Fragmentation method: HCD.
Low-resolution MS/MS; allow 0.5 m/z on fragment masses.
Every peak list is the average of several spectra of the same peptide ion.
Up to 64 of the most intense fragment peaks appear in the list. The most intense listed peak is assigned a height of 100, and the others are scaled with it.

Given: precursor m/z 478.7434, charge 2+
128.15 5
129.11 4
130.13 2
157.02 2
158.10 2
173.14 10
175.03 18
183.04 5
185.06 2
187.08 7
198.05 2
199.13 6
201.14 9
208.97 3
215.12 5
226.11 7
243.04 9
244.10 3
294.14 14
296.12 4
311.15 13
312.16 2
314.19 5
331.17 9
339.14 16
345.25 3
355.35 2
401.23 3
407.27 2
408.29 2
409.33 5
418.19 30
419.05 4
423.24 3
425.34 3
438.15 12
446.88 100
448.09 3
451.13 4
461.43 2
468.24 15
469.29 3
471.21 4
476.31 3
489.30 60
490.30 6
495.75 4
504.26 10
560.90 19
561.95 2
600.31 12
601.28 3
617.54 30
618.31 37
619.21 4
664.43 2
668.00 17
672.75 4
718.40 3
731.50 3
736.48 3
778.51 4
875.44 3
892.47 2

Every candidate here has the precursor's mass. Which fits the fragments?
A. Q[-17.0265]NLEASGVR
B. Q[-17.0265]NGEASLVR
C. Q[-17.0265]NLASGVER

Answer: A, Q[-17.0265]NLEASGVR. Match counts for b and y ions: 10 for A, 4 for B and 6 for C.

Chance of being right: 0.99
Fragment assignments:
y1-17 158.10
y1 175.03
a2 198.05
b2-17 208.97
b2 226.11
a3 311.15
y3-17 314.19
y3 331.17
b3 339.14
y4-17 401.23
y4 418.19
y4 13C 419.05
y8^2 423.24
b4-17 451.13
b4 468.24
b4 13C 469.29
y5-18 471.21
y5 489.30
y5 13C 490.30
y6-18 600.31
y6 618.31
y6 13C 619.21